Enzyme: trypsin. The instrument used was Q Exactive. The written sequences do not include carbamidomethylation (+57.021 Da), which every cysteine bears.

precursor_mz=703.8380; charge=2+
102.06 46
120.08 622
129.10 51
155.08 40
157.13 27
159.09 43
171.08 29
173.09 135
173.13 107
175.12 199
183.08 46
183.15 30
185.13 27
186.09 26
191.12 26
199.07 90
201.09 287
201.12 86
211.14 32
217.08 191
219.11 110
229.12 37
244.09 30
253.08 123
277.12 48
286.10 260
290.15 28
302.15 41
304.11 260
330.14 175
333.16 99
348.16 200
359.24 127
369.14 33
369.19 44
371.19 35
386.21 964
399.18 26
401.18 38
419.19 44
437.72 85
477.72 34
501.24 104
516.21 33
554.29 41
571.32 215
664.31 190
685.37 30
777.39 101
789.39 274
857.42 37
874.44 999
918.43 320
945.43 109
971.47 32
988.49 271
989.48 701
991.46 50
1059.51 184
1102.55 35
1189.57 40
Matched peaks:
a(1) 102.06
immonium F 120.08
a(2) 173.09
y(1) 175.12
b(2)-H2O 183.08
internal-PL-CO 183.15
internal-AN 186.09
internal-AF-CO 191.12
b(2) 201.09
internal-PL 211.14
internal-AF 219.11
internal-AFA 290.15
b(3)-H2O 330.14
internal-FAN 333.16
b(3) 348.16
y(3)-NH3 369.19
y(3) 386.21
b(4)-H2O 401.18
b(4) 419.19
y(7)²⁺ 437.72
y(4) 501.24
y(5) 664.31
y(6) 777.39
y(7)-NH3 857.42
y(7) 874.44
y(8) 988.49
y(9) 1059.51
Proposed peptide: EAFANPLYDPNR [99%]
Modifications: none; Formula: C63H91N17O20; Bonds covered: 9 of 11; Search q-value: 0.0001; From protein: Polyphenol oxidase (O49960); Measured neutral mass: 1405.661 Da; Order not shown by the fragments: E1-A2, P10-N11
Probably co-isolated: TDSIAESMPDALR, 2+, precursor 703.34. Ions: b(2) 217.08, b(3) 304.11, y(3) 359.24, y(5) 571.32, y(7) 789.39, y(8) 918.43, y(9) 989.48, y(10) 1102.55